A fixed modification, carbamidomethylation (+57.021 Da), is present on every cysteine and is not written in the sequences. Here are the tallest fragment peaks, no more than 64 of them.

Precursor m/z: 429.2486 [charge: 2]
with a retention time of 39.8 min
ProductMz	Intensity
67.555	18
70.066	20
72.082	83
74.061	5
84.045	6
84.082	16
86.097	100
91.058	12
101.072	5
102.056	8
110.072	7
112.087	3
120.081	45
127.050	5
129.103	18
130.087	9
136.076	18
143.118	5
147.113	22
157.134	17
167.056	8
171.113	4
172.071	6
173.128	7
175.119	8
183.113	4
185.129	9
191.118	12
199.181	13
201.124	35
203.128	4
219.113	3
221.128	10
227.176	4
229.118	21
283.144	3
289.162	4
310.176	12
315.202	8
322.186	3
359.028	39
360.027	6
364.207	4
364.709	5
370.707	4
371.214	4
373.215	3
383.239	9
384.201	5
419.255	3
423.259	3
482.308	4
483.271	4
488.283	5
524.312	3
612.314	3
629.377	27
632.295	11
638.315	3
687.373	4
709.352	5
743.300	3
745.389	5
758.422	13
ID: VEFVHVK
Estimated confidence: 0.80
Competing matches: DLFVHVK, probability 0.15
The fragments do not clearly separate these candidates.
Fragment assignments under the best match:
72.08 → imm(V)
84.05 → imm(E-H2O)
84.08 → imm(K-NH3)
102.06 → imm(E)
110.07 → imm(H)
120.08 → imm(F)
129.10 → y1-H2O+
130.09 → y1-NH3+
147.11 → y1+
201.12 → a2+
229.12 → b2+
370.71 → y6-H2O++
383.24 → y3+
384.20 → internal-FVH
482.31 → y4+
483.27 → internal-FVHV
612.31 → b5+
629.38 → y5+
758.42 → y6+

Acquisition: The study covers Caenorhabditis briggsae and Pristionchus pacificus. Conditions of this sample: material: whole animals (gravid adults); genotype: wild type; treatment: IgG control (rabbit IgG); time: adult; extract: immunoprecipitation. The proteins had been digested by trypsin. Data were collected with HCD fragmentation on Q Exactive Plus.